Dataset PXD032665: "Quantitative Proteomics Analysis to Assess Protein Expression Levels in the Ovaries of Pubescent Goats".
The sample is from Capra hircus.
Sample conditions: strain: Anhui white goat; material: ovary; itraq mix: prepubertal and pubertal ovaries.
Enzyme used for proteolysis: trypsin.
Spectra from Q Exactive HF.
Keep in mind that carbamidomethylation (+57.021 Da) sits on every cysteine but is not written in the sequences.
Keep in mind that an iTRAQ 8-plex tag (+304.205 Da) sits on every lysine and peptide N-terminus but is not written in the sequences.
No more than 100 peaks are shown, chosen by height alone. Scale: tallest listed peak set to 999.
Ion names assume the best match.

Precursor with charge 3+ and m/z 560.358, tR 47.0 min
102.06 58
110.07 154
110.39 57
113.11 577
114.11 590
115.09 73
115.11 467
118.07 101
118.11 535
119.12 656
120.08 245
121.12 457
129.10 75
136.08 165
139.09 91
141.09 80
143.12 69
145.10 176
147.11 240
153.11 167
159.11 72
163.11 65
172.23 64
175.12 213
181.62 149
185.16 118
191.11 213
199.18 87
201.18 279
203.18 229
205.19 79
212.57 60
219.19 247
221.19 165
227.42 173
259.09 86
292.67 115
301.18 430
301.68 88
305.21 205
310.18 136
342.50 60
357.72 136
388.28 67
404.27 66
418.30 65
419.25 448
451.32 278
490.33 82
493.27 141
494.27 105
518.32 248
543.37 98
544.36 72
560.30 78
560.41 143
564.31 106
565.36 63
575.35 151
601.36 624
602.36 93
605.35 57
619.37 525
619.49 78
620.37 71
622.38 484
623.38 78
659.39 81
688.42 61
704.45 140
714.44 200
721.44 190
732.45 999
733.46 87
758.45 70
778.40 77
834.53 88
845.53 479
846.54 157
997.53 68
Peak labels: 451.32 y1 +K, 565.36 y2 +N, 622.38 y3 +G, 721.44 y4 +V, 834.53 y5 +L, 419.25 b1 +N, 518.32 b2 +V, 619.37 b3 +T, 732.45 b4 +L, 845.53 b5 +I, 605.35 y3-NH3, 601.36 b3-H2O, 714.44 b4-H2O, 490.33 a2, 704.45 a4, 305.21 tag ion, 113.11 reporter, 114.11 reporter, 115.11 reporter, 118.11 reporter, 119.12 reporter, 121.12 reporter, 602.36 b3-H2O isotope, 620.37 b3 isotope, 623.38 y3 isotope, 733.46 b4 isotope, 846.54 b5 isotope
Likeliest peptide: NVTLILVGNK
How sure: firm, 99%
Next best: n/a
Elemental formula: C62[13C]14H135N19[15N]2O20 | Theoretical neutral mass: 1678.0603 Da | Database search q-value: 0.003